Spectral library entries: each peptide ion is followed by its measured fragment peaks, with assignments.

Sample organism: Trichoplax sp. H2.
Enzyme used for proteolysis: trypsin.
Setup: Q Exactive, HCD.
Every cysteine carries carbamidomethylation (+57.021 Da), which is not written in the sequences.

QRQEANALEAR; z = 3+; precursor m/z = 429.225
- 96.753 4
- 96.759 12
- 101.072 4 <a1>
- 110.072 4
- 112.087 3 <imm R-17>
- 115.087 5
- 129.102 15
- 130.086 3
- 141.066 3
- 147.113 4
- 149.045 22
- 158.093 8 <y1-17>
- 167.056 5
- 175.120 16 <y1>
- 179.098 3 <y3-18^2+>
- 214.155 5
- 216.134 14
- 246.155 24 <y2>
- 271.638 3 <b4^2+>
- 275.642 3
- 289.163 25
- 297.192 5
- 298.150 3 <b5-18^2+>
- 315.202 29
- 324.988 3
- 341.018 55
- 355.173 3 <b6-18^2+>
- 357.186 3 <y3-18>
- 359.029 100
- 375.198 32 <y3>
- 396.199 3 <b3-17>
- 420.739 4
- 488.282 17 <y4>
- 542.270 4 <b4>
- 559.319 9 <y5>
- 569.340 14
- 613.307 4 <b5>
- 673.368 3 <y6>
- 787.927 2
- 917.539 2
Probability correct: 0.99

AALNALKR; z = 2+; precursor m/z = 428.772
- 60.045 3
- 70.066 19
- 72.081 15
- 73.048 10
- 84.045 6
- 84.081 20 <imm K-17>
- 86.097 100 <imm L/I>
- 96.759 5
- 110.072 3
- 115.087 21 <a2>
- 129.102 40
- 130.087 3
- 136.076 22
- 143.082 16 <b2>
- 147.113 9
- 149.045 8
- 157.134 3 <internal AL-28>
- 175.119 18 <y1>
- 181.097 5
- 183.149 9
- 185.128 2 <internal AL>
- 185.165 7
- 211.144 12
- 218.149 3
- 228.134 2 <internal LN>
- 258.187 5
- 301.193 5 <y5^2+>
- 315.202 16
- 341.017 24
- 349.222 2 <y6-17^2+>
- 357.734 18 <y6^2+>
- 359.028 29
- 393.253 14 <y7^2+>
- 398.190 3
- 410.277 3
- 416.302 3 <y3>
- 487.336 12 <y4>
- 584.351 2 <y5-17>
- 601.380 12 <y5>
- 714.460 2 <y6>
Probability correct: 0.99